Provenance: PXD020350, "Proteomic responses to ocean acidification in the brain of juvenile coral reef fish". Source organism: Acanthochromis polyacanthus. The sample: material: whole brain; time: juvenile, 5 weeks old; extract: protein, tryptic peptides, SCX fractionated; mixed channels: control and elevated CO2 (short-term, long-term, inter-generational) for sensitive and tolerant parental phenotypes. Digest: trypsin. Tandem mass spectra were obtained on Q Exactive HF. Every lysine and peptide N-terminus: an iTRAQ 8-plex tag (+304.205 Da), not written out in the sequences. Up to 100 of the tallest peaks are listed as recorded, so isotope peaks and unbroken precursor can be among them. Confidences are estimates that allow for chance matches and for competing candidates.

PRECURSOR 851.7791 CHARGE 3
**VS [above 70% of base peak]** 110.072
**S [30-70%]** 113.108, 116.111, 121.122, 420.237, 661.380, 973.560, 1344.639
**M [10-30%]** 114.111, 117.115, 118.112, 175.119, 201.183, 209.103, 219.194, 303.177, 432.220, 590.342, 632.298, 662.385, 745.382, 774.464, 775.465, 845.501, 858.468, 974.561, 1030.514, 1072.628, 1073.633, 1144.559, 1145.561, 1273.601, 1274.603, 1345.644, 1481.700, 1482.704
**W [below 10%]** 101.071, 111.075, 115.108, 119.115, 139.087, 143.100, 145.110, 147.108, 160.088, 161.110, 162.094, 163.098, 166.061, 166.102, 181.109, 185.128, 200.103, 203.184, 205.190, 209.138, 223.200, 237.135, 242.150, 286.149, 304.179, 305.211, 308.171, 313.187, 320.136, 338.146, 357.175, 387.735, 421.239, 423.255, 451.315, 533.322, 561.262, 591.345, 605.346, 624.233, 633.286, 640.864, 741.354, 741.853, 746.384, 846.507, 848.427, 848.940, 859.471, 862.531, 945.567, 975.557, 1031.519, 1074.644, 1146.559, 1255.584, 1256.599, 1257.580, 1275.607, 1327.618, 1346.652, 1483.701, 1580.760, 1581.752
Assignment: DLGAIAQVHAENGDIIAEEQR
Estimated probability: 99%
Explained intensity: 89% | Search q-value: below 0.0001 | From protein: Dihydropyrimidinase-related protein 2 (A0A3Q1EW07) | Position in protein: 191-211 | Protein's organism: Acanthochromis polyacanthus | Measured neutral mass: 2552.315 Da | Order not fixed by the main ion series: G13-D14
What each peak is: 110.072 = imm H, 116.111 = reporter, 661.380 = b4+, 973.560 = b7+, 420.237 = b1+, 121.122 = reporter, 1344.639 = y12+, 113.108 = reporter, 1072.628 = b8+, 774.464 = b5+, 303.177 = y2+, 1273.601 = y11+, 1345.644 = y12+ iso1, 845.501 = b6+, 858.468 = y7+, 1144.559 = y10+, 209.103 = int(HA), 974.561 = b7+ iso1, 117.115 = reporter, 175.119 = y1+, 1481.700 = y13+, 118.112 = reporter, 632.298 = y5+, 1073.633 = b8+ iso1, 1274.603 = y11+ iso1, 432.220 = y3+, 1030.514 = y9+, 662.385 = b4+ iso1, 745.382 = y6+, 1145.561 = y10+ iso1, 114.111 = reporter, 1482.704 = y13+ iso1, 590.342 = b3+, 775.465 = b5+ iso1, 200.103 = int(AQ), 859.471 = y7+ iso1, 846.507 = b6+ iso1, 101.071 = imm Q, 115.108 = reporter, 533.322 = b2+, 1346.652 = y12+ iso2, 119.115 = reporter, 1031.519 = y9+ iso1, 605.346 = b9++, 237.135 = int(VH), 181.109 = int(HA-CO), 313.187 = int(IAQ), 1275.607 = y11+ iso2, 305.211 = intact tag, 286.149 = y2-NH3+, 741.354 = y13++, 111.075 = imm H iso1, 561.262 = y4+, 975.557 = b7+ iso2, 945.567 = a7+, 848.427 = b14++, 640.864 = b10++, 1483.701 = y13+ iso2, 421.239 = b1+ iso1, 209.138 = int(VH-CO), 1074.644 = b8+ iso2, 320.136 = int(HAE-H2O), 746.384 = y6+ iso1, 741.853 = y13++ iso1, 338.146 = int(HAE), 1255.584 = y11-H2O+, 1146.559 = y10+ iso2, 1327.618 = y12-NH3+, 185.128 = int(AI), 1580.760 = y14+, 591.345 = b3+ iso1, 1581.752 = y14+ iso1, 304.179 = y2+ iso1, 308.171 = int(VHA), 242.150 = int(LGA)